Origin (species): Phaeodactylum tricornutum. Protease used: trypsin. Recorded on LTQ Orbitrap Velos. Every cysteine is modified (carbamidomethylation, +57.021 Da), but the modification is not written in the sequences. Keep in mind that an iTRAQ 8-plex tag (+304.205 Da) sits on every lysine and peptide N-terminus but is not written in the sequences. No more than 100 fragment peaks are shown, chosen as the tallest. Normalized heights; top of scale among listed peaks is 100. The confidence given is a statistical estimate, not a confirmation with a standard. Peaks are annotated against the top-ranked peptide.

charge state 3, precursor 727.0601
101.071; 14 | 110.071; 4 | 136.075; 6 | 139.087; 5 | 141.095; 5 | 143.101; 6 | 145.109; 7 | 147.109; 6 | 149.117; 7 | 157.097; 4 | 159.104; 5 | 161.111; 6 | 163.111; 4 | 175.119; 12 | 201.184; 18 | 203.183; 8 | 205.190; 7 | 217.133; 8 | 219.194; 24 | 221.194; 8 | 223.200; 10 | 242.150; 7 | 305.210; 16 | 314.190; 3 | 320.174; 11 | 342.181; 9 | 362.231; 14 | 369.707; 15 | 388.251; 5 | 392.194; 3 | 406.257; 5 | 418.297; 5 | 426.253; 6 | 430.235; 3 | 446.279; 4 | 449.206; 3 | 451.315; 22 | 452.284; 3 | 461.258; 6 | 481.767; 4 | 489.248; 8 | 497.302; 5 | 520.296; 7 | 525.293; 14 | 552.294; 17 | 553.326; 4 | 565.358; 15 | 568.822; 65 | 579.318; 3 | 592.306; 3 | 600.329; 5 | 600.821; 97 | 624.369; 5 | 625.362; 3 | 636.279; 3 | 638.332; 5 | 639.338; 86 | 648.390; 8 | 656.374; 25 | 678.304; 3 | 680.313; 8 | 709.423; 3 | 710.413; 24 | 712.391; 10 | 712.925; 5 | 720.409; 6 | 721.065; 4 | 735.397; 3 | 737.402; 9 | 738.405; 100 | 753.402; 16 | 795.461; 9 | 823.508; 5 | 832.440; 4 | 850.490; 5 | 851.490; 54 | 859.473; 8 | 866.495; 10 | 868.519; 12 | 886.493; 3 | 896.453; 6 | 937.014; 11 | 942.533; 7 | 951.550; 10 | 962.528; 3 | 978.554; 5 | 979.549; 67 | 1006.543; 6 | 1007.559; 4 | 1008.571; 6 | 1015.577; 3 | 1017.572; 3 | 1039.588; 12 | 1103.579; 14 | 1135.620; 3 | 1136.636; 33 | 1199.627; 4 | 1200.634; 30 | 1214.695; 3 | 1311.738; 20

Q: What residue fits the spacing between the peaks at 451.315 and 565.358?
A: The separation is 114.043, consistent with asparagine (N) at residue mass 114.043.

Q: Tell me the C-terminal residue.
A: K (lysine).

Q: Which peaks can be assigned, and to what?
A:
451.315,y1
565.358,y2
712.391,y3
430.235,y4++
1103.579,y6
552.294,y6++
1200.634,y7
600.821,y7++
362.231,b1
525.293,b2
639.338,b3
738.405,b4
851.490,b5
979.549,b6
795.461,y4-CH4SO
942.533,y5-CH4SO
1039.588,y6-CH4SO
520.296,y6-CH4SO++
1136.636,y7-CH4SO
568.822,y7-CH4SO++
592.306,y7-NH3++
962.528,b6-NH3
497.302,a2
710.413,a4
951.550,a6
721.065,p-H2O+++
242.150,internal LQ
342.181,internal PPF
392.194,internal PFF
489.248,internal PPFF
636.279,internal PPFFM[+15.9949]
101.071,imm(Q)
136.075,imm(Y)
305.210,tag ion

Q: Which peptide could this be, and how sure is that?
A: GYNVLQPPFFM[+15.9949]NK
Confidence: 99%

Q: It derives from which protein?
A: serine--tRNA ligase (PTTT1_LOCUS16383, A0A8J9TAC3), residues 62 to 74.

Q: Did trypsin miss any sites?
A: None present.

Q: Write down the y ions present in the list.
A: y1, y2, y3, y4, y6 and y7.